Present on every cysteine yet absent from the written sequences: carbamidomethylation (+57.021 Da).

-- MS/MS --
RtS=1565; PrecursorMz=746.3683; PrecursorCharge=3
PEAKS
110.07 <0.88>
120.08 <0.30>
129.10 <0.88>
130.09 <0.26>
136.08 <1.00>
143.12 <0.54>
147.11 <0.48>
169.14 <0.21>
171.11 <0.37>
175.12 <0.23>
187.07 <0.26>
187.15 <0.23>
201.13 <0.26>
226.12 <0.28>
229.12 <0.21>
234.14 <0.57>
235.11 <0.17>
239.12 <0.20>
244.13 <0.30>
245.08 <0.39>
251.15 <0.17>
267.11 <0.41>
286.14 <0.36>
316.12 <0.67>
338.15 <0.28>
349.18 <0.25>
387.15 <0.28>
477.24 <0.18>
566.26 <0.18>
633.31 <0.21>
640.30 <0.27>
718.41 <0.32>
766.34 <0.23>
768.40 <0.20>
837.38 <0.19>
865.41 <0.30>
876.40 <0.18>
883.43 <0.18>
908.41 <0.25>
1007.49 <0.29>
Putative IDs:
  VADEAIHEAAYALDKYQDSK, near certain
Molecular formula: C98H149N25O35; Theoretical neutral mass: 2236.0648 Da; Mass error: +8.2 ppm; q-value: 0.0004; Organism: Clonorchis sinensis
Assignments: 110.07 is immonium H | 129.10 is y1-H2O | 130.09 is y1-NH3 | 136.08 is immonium Y | 143.12 is a2 | 147.11 is y1 | 171.11 is b2 | 187.07 is int(AD) | 234.14 is y2 | 235.11 is int(AY) | 239.12 is y4++ | 244.13 is int(DK) | 245.08 is int(DE) | 251.15 is int(IH) | 267.11 is int(HE) | 286.14 is b3 | 316.12 is int(ADE) | 338.15 is int(HEA) | 349.18 is y3 | 387.15 is int(ADEA) | 477.24 is y4 | 640.30 is y5 | 768.40 is y6 | 865.41 is b8 | 883.43 is y7 | 1007.49 is b10

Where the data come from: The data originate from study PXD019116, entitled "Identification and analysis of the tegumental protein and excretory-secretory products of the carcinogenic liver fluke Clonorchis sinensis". Species listed for the study: Rattus norvegicus and Clonorchis sinensis. Experimental condition: time: adult stage. The peptides come from proteins digested with trypsin. The measurements were made on LTQ Orbitrap Elite.